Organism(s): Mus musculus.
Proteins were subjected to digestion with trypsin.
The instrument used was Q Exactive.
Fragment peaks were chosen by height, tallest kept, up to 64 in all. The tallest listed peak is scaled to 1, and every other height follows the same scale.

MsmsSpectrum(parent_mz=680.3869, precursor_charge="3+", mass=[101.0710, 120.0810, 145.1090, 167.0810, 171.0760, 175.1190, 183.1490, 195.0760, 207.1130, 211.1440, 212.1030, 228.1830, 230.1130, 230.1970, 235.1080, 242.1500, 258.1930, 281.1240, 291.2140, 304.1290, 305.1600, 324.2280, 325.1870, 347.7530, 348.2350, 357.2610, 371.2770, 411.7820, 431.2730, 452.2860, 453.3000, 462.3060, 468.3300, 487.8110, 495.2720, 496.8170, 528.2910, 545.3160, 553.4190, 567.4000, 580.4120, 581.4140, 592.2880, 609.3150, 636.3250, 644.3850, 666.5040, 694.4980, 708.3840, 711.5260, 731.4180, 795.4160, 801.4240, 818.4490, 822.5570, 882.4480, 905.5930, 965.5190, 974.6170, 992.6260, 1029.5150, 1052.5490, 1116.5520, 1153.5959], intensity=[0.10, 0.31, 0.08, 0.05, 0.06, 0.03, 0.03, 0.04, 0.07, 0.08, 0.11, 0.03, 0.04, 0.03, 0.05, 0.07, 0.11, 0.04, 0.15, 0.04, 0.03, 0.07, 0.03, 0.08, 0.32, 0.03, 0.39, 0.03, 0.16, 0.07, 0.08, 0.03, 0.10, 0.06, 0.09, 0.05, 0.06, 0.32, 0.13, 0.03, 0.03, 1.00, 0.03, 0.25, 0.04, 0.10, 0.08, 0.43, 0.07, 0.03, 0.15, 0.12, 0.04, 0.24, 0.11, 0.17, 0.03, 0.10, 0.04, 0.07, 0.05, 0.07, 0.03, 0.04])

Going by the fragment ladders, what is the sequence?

Taking the precursor at m/z 680.3869 with its charge of 3+, we get a neutral mass of 2038.139 Da.

With water plus a proton (19.018) as the starting point, the y ladder from the C-terminus reads:
y1 291.2140: +272.1962 = K(+144.10)
y2 348.2350: +57.0210 = G
y3 495.2720: +147.0370 = M(+15.99)
y4 609.3150: +114.0430 = N
y5 708.3840: +99.0690 = V
y6 795.4160: +87.0320 = S
y7 882.4480: +87.0320 = S
y8 1029.5150: +147.0670 = F
y9 1116.5520: +87.0370 = S
Delta (MH+ - last y): 922.59 = unidentified residues

b ions in order from the N-terminus, measured from a proton (1.007):
b1 258.1930: +257.1857 = L/I with the terminal +144.10
b2 371.2770: +113.0840 = L/I
b3 468.3300: +97.0530 = P
b4 581.4140: +113.0840 = L/I
b5 694.4980: +113.0840 = L/I
b6 822.5570: +128.0590 = Q

b 822.5570 plus y 1116.5520 differs from the neutral mass plus two protons by 101.04 = T

The matched sequence, [iTRAQ4plex]-LLPLLQTSFSSVNM[Oxidation]GK[iTRAQ4plex], has a theoretical mass of 2038.138 Da. Note that the steps do not separate L from I.

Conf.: very strong
Peak annotations:
- b4, 581.4140
- b5, 694.4980
- b2, 371.2770
- y4-64, 545.3160
- y2, 348.2350
- imm. F, 120.0810
- y4, 609.3150
- y7-64, 818.4490
- y7, 882.4480
- y3-64, 431.2730
- y1, 291.2140
- y6-64, 731.4180
- a4, 553.4190
- y6, 795.4160
- b6, 822.5570
- b1, 258.1930
- QT-18 internal, 212.1030
- imm. Q, 101.0710
- y8-64, 965.5190
- y5-64, 644.3850
- b3, 468.3300
- y3, 495.2720
- a5, 666.5040
- LP internal, 211.1440
- tag ion, 145.1090
- y9-64, 1052.5490
- b8-18, 992.6260
- y5, 708.3840
- SF-28 internal, 207.1130
- LQ internal, 242.1500
- LPL internal, 324.2280
- PLLQ internal, 452.2860
- y8, 1029.5150
- SF internal, 235.1080
- y10-64, 1153.5959
- QT internal, 230.1130
- LP-28 internal, 183.1490
- y4-17, 592.2880
- y4^2, 305.1600
- b7-18, 905.5930
- y9, 1116.5520
- a1, 230.1970